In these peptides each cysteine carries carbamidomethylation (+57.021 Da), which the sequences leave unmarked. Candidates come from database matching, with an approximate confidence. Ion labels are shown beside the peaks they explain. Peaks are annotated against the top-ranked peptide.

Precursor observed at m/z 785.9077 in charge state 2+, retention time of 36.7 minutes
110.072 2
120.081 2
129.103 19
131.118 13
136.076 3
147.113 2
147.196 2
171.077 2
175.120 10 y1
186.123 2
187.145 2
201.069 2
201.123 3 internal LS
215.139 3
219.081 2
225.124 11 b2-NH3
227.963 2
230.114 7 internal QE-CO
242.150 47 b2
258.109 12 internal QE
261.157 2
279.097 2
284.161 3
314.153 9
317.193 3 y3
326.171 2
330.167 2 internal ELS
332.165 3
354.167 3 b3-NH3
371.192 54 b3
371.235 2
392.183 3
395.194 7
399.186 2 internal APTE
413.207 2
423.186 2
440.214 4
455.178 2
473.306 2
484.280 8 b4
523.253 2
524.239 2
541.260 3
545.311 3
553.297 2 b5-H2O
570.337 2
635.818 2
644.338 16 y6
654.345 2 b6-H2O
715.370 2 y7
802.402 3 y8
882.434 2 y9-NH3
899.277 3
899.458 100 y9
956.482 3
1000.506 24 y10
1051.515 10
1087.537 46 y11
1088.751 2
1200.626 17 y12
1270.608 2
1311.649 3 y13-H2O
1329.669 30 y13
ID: IQELSTPSAPTEAAR
Probability: 99%
Elemental formula: C66H111N19O25; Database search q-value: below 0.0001; From protein: Thiol:disulfide interchange protein DsbE (dsbE, Q1D7C2); Protein positions: 168-182; Protein's organism: Myxococcus xanthus

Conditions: The sample was taken from Myxococcus xanthus DK 1622. Recorded for this sample: strain: DK1622 derivative. Proteins were proteolysed with trypsin. Acquisition instrument: Q Exactive.